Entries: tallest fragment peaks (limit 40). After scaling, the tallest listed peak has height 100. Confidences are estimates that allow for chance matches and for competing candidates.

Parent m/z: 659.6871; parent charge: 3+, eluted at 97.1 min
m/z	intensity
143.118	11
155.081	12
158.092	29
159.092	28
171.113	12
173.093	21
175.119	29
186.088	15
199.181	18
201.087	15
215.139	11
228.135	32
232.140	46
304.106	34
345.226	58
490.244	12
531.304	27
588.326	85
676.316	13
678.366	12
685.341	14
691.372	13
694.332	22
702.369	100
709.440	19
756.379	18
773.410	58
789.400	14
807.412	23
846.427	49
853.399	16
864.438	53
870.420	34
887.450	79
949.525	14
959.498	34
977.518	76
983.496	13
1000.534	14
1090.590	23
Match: EAIGHWLGLLNANGWIGR
Probability: 99%
Runners-up: none in contention
Elemental formula: C91H137N27O23
Calculated mass: 1976.0381 Da
Intensity explained: 83%
Organism: Bos taurus
Order not shown by the fragments: E1-A2, I3-W6
Fragment matches: 143.118 internal IG-CO, 158.092 y1-NH3, 159.092 immonium W, 171.113 internal IG, 173.093 a2, 175.119 y1, 186.088 internal NA, 201.087 b2, 228.135 internal LN, 232.140 y2, 345.226 y3, 490.244 b5-H2O, 531.304 y4, 588.326 y5, 676.316 b6-H2O, 685.341 y6-NH3, 694.332 b6, 702.369 y6, 756.379 y7-NH3, 773.410 y7, 789.400 b7-H2O, 807.412 b7, 846.427 b8-H2O, 864.438 b8, 870.420 y8-NH3, 887.450 y8, 949.525 a9, 977.518 b9, 1000.534 y9

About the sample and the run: organism=Bos taurus. Recorded for this sample: material: anterior pituitary; time: 21 weeks of age. enzyme=trypsin. Fragmentation by HCD; spectra measured on Q Exactive HF.